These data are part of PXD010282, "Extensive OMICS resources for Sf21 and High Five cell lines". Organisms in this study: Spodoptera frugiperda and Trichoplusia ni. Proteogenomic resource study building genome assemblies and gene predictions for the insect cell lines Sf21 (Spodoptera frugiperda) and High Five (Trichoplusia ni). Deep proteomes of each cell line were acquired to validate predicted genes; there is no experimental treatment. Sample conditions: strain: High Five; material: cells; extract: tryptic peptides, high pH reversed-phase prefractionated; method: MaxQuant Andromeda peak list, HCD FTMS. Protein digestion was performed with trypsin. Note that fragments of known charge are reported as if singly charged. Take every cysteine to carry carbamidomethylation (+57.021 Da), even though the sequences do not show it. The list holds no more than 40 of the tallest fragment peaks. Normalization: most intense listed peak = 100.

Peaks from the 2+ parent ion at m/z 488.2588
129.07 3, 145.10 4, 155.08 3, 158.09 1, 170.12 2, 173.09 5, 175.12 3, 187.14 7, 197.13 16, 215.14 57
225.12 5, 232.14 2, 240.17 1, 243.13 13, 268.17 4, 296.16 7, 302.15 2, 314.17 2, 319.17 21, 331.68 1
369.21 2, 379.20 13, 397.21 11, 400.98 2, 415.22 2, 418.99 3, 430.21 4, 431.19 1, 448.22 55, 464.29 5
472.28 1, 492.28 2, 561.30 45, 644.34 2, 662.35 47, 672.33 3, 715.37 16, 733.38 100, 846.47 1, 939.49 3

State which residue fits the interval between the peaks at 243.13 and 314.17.
Taking the difference yields 71.04, in agreement with alanine (A), residue mass 71.04.

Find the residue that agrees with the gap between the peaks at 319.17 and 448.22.
The observed gap, 129.05, agrees with the residue mass of glutamate (E), 129.04.

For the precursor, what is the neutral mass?
First m/z − 1.00728, then × 2: 974.503 Da.

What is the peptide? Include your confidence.
EIATIESGR
Estimated probability: 0.99
Alternative assignments: -

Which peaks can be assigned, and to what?
145.10: internal AT-CO | 155.08: internal AT-H2O | 158.09: y1-NH3 | 173.09: internal AT | 175.12: y1 | 215.14: a2 | 225.12: b2-H2O | 232.14: y2 | 243.13: b2 | 296.16: b3-H2O | 302.15: y3-NH3 | 314.17: b3 | 319.17: y3 | 331.68: y6^2 | 397.21: b4-H2O | 415.22: b4 | 430.21: y4-H2O | 431.19: y4-NH3 | 448.22: y4 | 561.30: y5 | 644.34: y6-H2O | 662.35: y6 | 715.37: y7-H2O | 733.38: y7 | 846.47: y8